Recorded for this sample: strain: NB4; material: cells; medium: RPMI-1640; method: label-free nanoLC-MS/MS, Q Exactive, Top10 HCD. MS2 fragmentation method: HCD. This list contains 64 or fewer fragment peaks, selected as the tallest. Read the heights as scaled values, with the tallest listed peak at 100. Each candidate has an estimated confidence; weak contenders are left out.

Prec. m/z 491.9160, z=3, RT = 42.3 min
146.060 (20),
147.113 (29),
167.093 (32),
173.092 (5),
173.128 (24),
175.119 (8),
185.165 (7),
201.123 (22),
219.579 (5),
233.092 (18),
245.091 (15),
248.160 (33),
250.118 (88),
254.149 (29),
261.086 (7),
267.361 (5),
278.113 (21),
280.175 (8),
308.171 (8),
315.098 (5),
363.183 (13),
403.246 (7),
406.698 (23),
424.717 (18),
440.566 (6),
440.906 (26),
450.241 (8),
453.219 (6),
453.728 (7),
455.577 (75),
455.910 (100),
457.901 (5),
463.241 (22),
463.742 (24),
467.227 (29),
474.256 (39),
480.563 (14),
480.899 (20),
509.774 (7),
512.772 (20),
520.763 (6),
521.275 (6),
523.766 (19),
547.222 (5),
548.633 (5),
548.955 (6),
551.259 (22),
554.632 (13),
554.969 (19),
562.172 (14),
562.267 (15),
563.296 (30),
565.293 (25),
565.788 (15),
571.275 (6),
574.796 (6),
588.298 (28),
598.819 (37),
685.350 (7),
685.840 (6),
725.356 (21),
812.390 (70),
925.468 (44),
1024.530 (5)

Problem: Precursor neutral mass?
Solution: 1472.726 Da, found by subtracting 1.00728 from the m/z and multiplying the difference by 3.

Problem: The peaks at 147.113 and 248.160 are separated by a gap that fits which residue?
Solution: The two peaks differ by 101.047; this matches threonine (T), residue mass 101.048.

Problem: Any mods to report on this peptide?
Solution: No, none.

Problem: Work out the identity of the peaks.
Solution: {"147.11": "y1 +K", "248.16": "y2 +T", "474.26": "y4 +PE", "588.30": "y5 +N", "725.36": "y6 +H", "363.18": "y6++", "812.39": "y7 +S", "406.70": "y7++", "925.47": "y8 +I", "463.24": "y8++", "1024.53": "y9 +V", "512.77": "y9++", "563.30": "y10++ +T", "598.82": "y11++ +A", "278.11": "b2 +NY", "571.28": "y5-NH3", "261.09": "b2-NH3", "250.12": "a2", "173.09": "int AT", "173.13": "int TV-CO", "201.12": "int TV", "463.74": "y8++ iso1"}

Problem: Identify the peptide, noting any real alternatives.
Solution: NYATVISHNPETK - 0.99

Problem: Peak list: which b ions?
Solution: b2.

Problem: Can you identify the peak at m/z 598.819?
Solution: The signal at m/z 598.819 is annotated y11++: the last 11 residues (ATVISHNPETK), charge 2+.

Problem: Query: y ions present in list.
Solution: y1, y2, y4, y5, y6, y7, y8, y9, y10 and y11.